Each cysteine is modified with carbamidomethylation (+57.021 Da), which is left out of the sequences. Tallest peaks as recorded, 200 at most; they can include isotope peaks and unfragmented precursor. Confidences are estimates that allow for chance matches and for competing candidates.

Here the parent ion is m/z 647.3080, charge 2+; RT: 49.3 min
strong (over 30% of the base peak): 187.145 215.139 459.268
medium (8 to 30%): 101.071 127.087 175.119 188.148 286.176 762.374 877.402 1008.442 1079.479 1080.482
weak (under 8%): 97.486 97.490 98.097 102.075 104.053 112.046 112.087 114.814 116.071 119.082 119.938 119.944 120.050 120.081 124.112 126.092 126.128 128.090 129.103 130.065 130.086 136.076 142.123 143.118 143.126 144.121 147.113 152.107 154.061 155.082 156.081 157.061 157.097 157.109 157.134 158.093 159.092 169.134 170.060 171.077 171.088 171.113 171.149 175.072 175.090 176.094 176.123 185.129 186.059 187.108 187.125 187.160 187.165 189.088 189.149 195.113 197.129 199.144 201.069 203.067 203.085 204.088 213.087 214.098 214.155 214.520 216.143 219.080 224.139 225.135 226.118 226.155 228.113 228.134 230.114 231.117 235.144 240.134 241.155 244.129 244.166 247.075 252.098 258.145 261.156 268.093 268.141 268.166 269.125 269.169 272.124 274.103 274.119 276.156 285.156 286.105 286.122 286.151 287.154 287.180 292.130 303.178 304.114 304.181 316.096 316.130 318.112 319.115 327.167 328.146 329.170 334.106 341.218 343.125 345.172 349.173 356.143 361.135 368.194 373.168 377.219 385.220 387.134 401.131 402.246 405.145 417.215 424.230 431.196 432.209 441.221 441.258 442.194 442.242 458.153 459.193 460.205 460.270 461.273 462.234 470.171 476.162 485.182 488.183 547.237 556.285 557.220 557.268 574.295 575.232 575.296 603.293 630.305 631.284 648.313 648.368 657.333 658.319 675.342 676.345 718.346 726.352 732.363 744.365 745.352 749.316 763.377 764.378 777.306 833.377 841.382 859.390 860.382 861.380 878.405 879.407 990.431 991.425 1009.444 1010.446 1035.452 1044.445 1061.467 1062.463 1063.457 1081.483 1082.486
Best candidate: TIAMDSTDGVQR
Assignment confidence: almost certain
Runners-up: nothing close
Mods: none; Mass error: -1.2 ppm; Explained intensity: 82%; Bond coverage: 10 of 11; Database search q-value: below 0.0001; Protein: ATP synthase subunit beta (atpD, P63679); Taxon: Staphylococcus aureus; Observed mass: 1292.601 Da
Assigned peaks: 101.071 is imm(Q) | 102.075 is imm(Q) 13C | 104.053 is imm(M) | 112.087 is imm(R-17) | 129.103 is int(GV-28) | 157.097 is int(GV) | 157.109 is y1-18 | 157.134 is int(IA-28) | 158.093 is y1-17 | 171.077 is int(ST-18) | 175.072 is int(DS-28) | 175.090 is int(AM-28) | 175.119 is y1 | 176.094 is int(AM-28) 13C | 176.123 is y1 13C | 185.129 is int(IA) | 187.145 is a2 | 188.148 is a2 13C | 189.088 is int(ST) | 189.149 is a2 13C2 | 197.129 is b2-18 | 203.067 is int(DS) | 203.085 is int(AM) | 204.088 is int(AM) 13C | 215.139 is b2 | 216.143 is b2 13C | 219.080 is int(MD-28) | 228.134 is int(VQ) | 247.075 is int(MD) | 268.166 is b3-18 | 269.169 is b3-18 13C | 272.124 is int(DGV) | 274.103 is int(TDG) | 285.156 is int(GVQ) | 286.105 is int(DST-18) | 286.151 is y2-17 | 286.176 is b3 | 287.154 is y2-17 13C | 287.180 is b3 13C | 303.178 is y2 | 304.114 is int(DST) | 304.181 is y2 13C | 316.096 is int(MDS-18) | 318.112 is int(AMD) | 319.115 is int(AMD) 13C | 329.170 is y6-18^2+ | 334.106 is int(MDS) | 361.135 is int(STDG) | 385.220 is y3-17 | 402.246 is y3 | 405.145 is int(AMDS) | 417.215 is b4 | 431.196 is int(IAMD) | 441.258 is y4-18 | 442.242 is y4-17 | 459.268 is y4 | 460.270 is y4 13C | 461.273 is y4 13C2 | 556.285 is y5-18 | 557.268 is y5-17 | 574.295 is y5 | 575.296 is y5 13C | 657.333 is y6-18 | 658.319 is y6-17 | 675.342 is y6 | 676.345 is y6 13C | 744.365 is y7-18 | 745.352 is y7-17 | 762.374 is y7 | 763.377 is y7 13C | 764.378 is y7 13C2 | 859.390 is y8-18 | 860.382 is y8-17 | 861.380 is y8-17 13C | 877.402 is y8 | 878.405 is y8 13C | 879.407 is y8 13C2 | 990.431 is y9-18 | 1008.442 is y9 | 1009.444 is y9 13C | 1010.446 is y9 13C2 | 1061.467 is y10-18 | 1062.463 is y10-18 13C | 1063.457 is y10-18 13C2 | 1079.479 is y10 | 1080.482 is y10 13C | 1081.483 is y10 13C2 | 1082.486 is y10 13C3

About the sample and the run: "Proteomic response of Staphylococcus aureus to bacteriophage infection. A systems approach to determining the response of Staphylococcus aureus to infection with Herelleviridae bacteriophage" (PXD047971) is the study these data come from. The biological source of the sample is Staphylococcus aureus. The sample: strain: SA191REV (sequence type 239); material: cells; medium: LB. Digested with trypsin. Which instrument? Q Exactive HF.